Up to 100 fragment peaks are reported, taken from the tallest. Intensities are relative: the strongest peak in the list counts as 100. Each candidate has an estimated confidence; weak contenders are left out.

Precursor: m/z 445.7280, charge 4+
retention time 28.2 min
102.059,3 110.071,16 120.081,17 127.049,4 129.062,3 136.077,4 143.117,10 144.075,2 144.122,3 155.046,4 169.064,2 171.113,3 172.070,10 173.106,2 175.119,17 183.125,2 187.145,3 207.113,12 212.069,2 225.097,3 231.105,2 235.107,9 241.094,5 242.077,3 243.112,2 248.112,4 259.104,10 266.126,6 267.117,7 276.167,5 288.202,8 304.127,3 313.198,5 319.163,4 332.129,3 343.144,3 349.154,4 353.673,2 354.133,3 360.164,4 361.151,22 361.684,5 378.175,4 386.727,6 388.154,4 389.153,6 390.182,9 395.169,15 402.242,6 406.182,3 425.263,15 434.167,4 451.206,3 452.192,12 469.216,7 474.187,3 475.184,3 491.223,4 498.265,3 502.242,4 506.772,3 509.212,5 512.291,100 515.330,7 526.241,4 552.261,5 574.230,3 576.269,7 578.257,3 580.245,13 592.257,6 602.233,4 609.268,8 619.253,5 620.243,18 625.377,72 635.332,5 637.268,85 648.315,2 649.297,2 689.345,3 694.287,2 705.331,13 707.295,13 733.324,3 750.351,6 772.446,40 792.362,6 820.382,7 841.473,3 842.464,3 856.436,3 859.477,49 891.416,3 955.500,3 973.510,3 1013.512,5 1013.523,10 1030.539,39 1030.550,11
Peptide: GAHEGQGLGNSFLSHIR - almost certain, 99%
Monoisotopic mass: 1778.8812 Da | Error: +0.9 ppm | Explained intensity: 68% | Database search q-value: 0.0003 | Measured neutral mass: 1778.883 Da
Annotated peaks: {"110.071": "imm(H)", "120.081": "imm(F)", "143.117": "GL-CO internal", "144.075": "GN-CO internal", "171.113": "GL internal", "172.070": "GN internal", "175.119": "y1", "207.113": "SF-CO internal", "225.097": "SH internal", "235.107": "SF internal", "241.094": "GNS-H2O internal", "248.112": "b3-H2O", "259.104": "GNS internal", "266.126": "b3", "288.202": "y2", "313.198": "y5++", "386.727": "y6++", "395.169": "b4", "425.263": "y3", "452.192": "b5", "506.772": "y9-H2O++", "512.291": "y4", "578.257": "b12++", "580.245": "b6", "619.253": "b7-H2O", "620.243": "b7-NH3", "625.377": "y5", "637.268": "b7", "733.324": "b8-NH3", "750.351": "b8", "772.446": "y6", "841.473": "y7-H2O", "842.464": "y7-NH3", "859.477": "y7", "955.500": "y8-H2O", "973.510": "y8", "1013.512": "y9-NH3", "1030.539": "y9"}
Further peaks fit a co-eluting peptide: YREEELLNLR, 3+, precursor 445.57. Ions: y3 402.242, y4 515.330, b5 707.295, b6 820.382

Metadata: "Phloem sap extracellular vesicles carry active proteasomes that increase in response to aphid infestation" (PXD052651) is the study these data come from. Species: Cucumis melo var. momordica. The sample: material: phloem sap extracellular vesicles. Proteins were digested with trypsin. Tandem mass spectra were obtained on TripleTOF 5600.